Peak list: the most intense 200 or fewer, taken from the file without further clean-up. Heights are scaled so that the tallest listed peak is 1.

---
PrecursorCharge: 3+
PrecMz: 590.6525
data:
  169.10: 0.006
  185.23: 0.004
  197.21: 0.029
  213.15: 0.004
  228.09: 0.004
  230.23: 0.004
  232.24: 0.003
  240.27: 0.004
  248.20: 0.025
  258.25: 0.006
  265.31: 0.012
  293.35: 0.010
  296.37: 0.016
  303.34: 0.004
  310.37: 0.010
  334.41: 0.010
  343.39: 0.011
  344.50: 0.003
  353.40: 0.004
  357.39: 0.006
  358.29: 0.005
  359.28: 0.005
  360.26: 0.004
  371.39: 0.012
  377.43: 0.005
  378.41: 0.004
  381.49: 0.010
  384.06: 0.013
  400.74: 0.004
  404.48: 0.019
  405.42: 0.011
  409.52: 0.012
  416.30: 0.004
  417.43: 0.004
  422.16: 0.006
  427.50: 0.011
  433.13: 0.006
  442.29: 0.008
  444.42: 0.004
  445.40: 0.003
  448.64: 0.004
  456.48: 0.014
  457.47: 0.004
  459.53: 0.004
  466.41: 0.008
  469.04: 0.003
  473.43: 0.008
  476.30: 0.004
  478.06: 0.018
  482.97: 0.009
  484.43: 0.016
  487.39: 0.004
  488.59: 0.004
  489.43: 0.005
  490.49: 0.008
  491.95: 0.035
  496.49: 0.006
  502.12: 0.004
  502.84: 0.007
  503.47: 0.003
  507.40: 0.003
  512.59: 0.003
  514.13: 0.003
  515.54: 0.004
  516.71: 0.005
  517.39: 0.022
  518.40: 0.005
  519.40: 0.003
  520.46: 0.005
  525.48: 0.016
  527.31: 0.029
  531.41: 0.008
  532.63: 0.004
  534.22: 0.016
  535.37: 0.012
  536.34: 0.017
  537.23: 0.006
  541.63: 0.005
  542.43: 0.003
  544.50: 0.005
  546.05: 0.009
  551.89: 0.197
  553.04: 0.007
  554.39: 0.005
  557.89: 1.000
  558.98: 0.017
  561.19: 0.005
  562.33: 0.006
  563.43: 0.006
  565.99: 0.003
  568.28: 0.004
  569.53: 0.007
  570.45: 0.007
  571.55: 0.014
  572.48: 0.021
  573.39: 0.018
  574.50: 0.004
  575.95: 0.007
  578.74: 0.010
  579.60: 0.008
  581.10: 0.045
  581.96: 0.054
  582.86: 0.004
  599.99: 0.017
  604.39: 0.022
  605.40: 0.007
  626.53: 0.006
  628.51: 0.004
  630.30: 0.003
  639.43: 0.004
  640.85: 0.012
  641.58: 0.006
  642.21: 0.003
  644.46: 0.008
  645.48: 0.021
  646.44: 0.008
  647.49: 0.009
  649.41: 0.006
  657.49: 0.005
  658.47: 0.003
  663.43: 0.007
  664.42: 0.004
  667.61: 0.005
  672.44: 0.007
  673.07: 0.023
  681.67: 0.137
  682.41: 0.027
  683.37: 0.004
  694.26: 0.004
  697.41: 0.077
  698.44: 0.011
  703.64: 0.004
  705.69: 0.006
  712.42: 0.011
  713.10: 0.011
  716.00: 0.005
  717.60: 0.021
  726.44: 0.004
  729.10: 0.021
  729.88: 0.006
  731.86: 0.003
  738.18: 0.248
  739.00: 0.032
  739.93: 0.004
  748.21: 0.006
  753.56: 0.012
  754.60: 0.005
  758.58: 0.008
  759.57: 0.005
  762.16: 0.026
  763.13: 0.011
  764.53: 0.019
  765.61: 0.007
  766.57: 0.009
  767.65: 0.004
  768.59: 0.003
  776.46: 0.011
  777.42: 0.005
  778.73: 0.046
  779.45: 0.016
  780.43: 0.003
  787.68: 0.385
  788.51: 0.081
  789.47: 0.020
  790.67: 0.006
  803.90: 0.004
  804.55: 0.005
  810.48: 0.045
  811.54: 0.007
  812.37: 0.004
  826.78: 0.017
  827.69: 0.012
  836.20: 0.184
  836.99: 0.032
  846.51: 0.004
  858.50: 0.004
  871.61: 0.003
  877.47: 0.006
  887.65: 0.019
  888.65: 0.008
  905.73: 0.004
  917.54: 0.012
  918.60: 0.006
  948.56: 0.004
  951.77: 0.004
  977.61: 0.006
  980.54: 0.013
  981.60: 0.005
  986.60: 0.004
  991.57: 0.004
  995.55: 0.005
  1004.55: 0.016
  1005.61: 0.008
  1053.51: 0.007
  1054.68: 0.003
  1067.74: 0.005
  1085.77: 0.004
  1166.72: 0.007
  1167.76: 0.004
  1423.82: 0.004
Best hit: VPVIYGHSEAINIETK
Certainty: 0.99
Calculated mass: 1768.9359 Da; Bonds covered: 10 of 15; Observed mass: 1768.936 Da
Marked peaks: y15^3+ at 557.89, y14^2+ at 787.68, y13^2+ at 738.18, y15-H2O^3+ at 551.89, y15^2+ at 836.20, y12^2+ at 681.67, y7 at 788.51, b13^2+ at 697.41, b9^2+ at 491.95, b10^2+ at 527.31, b2 at 197.21, b14^2+ at 762.16, y2 at 248.20, y5 at 604.39, b5 at 572.48, y13-H2O^2+ at 729.10, y6 at 717.60, y7 isotope at 789.47, y5 isotope at 605.40

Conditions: Organisms in this study: Bathymodiolus thermophilus and Bathymodiolus azoricus. Conditions of this sample: material: gill tissue. enzyme=trypsin. Expect fragment mass errors of up to 0.5 m/z.